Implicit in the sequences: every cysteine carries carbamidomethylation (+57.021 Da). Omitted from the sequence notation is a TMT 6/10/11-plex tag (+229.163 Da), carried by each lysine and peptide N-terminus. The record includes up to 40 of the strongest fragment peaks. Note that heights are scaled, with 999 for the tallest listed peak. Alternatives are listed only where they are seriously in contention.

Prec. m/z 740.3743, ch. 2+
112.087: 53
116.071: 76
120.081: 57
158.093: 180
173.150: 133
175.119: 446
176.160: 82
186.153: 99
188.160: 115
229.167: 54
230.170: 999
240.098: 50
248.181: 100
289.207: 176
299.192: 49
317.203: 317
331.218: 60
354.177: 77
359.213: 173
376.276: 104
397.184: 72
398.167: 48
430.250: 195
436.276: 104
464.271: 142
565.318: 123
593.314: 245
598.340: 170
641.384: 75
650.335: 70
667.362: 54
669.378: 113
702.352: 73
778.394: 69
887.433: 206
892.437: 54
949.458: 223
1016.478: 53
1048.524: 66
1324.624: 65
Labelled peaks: 112.087 (R-NH3 immonium); 120.081 (F immonium); 158.093 (y1-NH3); 175.119 (y1); 230.170 (whole tag); 289.207 (a1); 317.203 (b1); 436.276 (a2); 464.271 (b2); 565.318 (a3); 593.314 (b3); 650.335 (b4); 702.352 (y7); 778.394 (b5); 887.433 (y9); 892.437 (b7); 949.458 (b8); 1016.478 (y10); 1048.524 (b9)
Peptide matches: {"SFEGQGGGVQER": "firm, 99%"}
Mods: only the fixed ones; Molecular formula: C59[13C]4H99N18[15N]O22; Calculated mass: 1478.7317 Da; Precursor mass error: +1.6 ppm; Matched intensity: 65%; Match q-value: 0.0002; Protein match: Tudor domain-containing protein (EMIHUDRAFT_452958, R1BI48); Precursor neutral mass: 1478.734 Da; Stretches of unproven order: Q10-E11

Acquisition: Sample source (organism): Emiliania huxleyi. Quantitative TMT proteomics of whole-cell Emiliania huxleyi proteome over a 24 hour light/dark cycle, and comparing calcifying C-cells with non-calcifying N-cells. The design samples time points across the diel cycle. Protease: trypsin. Fragmentation: HCD; instrument: Q Exactive HF.